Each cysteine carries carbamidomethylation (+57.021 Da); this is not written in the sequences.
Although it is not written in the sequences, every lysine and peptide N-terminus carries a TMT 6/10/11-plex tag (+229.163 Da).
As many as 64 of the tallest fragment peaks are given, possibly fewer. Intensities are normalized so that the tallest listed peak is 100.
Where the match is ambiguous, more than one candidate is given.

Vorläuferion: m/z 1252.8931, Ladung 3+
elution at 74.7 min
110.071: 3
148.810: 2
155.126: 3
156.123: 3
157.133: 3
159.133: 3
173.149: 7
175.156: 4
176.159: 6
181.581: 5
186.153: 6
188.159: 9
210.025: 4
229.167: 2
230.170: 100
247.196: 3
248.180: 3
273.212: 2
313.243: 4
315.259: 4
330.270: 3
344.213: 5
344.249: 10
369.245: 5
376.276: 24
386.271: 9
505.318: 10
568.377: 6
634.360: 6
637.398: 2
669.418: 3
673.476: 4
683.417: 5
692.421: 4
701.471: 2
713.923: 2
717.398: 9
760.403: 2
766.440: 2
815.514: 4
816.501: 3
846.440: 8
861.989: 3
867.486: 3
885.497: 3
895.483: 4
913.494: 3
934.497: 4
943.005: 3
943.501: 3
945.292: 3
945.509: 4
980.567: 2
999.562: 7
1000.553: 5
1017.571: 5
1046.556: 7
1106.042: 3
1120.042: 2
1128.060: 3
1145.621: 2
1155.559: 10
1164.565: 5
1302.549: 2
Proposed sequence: NKNSDKS[Phospho]ET[Phospho]NDEEEVT[Phospho]VEM[Oxidation]EEK
Est. probability: 45%
Also possible: NKNS[Phospho]DKS[Phospho]ETNDEEEVT[Phospho]VEM[Oxidation]EEK [15%]; NKNS[Phospho]DKS[Phospho]ET[Phospho]NDEEEVTVEM[Oxidation]EEK [10%]; NKNS[Phospho]DKSET[Phospho]NDEEEVT[Phospho]VEM[Oxidation]EEK [5%]
Fragment matches for the leading candidate:
230.170 → tag ion
376.276 → y1
505.318 → y2
717.398 → y4-CH4SO
846.440 → y5-CH4SO
999.562 → b5-H2O
634.360 → y3
1000.553 → b5-NH3
1017.571 → b5
344.213 → b1
815.514 → b3
945.509 → y6-CH4SO
673.476 → a2
701.471 → b2

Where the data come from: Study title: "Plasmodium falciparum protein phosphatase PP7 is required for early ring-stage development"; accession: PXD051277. Organism(s): Plasmodium falciparum 3D7. Experimental condition: strain: 3D7 DiCre PP7-HA:loxP; material: schizonts (saponin-lysed parasite pellet); medium: RPMI 1640 with Albumax II in human erythrocytes; extract: SMOAC phosphopeptide enrichment, basic reversed-phase fractionation; tmt channels: vehicle (DMSO) vs rapamycin-induced PP7 disruption, 5 each; fraction: fraction 4. Enzymatic digestion was performed using trypsin. Fragmentation was carried out by HCD, with Orbitrap Eclipse as the instrument.